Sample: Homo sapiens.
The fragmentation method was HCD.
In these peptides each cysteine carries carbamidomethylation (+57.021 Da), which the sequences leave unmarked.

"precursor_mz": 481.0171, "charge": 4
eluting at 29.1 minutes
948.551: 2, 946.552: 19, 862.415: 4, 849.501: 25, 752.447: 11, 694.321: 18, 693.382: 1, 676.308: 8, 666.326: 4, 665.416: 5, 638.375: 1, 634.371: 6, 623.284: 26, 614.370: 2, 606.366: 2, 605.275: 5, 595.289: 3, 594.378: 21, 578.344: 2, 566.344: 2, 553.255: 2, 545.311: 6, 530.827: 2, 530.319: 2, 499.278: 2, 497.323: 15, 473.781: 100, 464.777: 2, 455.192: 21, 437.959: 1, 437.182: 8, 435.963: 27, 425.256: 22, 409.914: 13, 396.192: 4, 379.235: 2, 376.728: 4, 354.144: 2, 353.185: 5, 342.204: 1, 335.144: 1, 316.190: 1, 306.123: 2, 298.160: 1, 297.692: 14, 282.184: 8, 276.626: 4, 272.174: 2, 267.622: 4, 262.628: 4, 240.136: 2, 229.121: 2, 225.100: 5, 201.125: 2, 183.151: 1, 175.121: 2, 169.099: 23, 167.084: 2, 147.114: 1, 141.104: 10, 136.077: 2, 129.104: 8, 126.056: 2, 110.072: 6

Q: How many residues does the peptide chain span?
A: It has 19 residues.

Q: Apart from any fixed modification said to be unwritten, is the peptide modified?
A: No, there is none to report.

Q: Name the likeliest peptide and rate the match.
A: HSETPAAPALPPSAPPKPR [0.99]

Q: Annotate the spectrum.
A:
ion	m/z
Imm-H	110.072
int PA-28	141.104
int PA	169.099
y1	175.121
b2	225.100
int PAA	240.136
b5-18(2+)	267.622
y2	272.174
b5(2+)	276.626
int PAL	282.184
y5(2+)	297.692
y9(3+)	316.190
int PPSA	353.185
b3	354.144
y7(2+)	376.728
int PALP	379.235
b8(2+)	396.192
y12(3+)	409.914
y8(2+)	425.256
b4-18	437.182
b4	455.192
y9-18(2+)	464.777
y9(2+)	473.781
y4	497.323
y10(2+)	530.319
y5	594.378
a6	595.289
b6-18	605.275
y12(2+)	614.370
b6	623.284
y6	665.416
a7	666.326
b7-18	676.308
b7	694.321
y7	752.447
y8	849.501
b9	862.415
y9	946.552

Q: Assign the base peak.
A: You are looking at y9(2+) at m/z 473.781, which corresponds to the last 9 residues (PPSAPPKPR), charge 2+.

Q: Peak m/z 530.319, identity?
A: The identity of the m/z 530.319 peak is y10(2+): the last 10 residues (LPPSAPPKPR), charge 2+.

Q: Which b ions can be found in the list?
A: b2, b3, b4, b5, b6, b7, b8 and b9.

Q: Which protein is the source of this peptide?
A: Phosphatase and actin regulator 2 (PHACTR2, O75167), residues 146 to 164.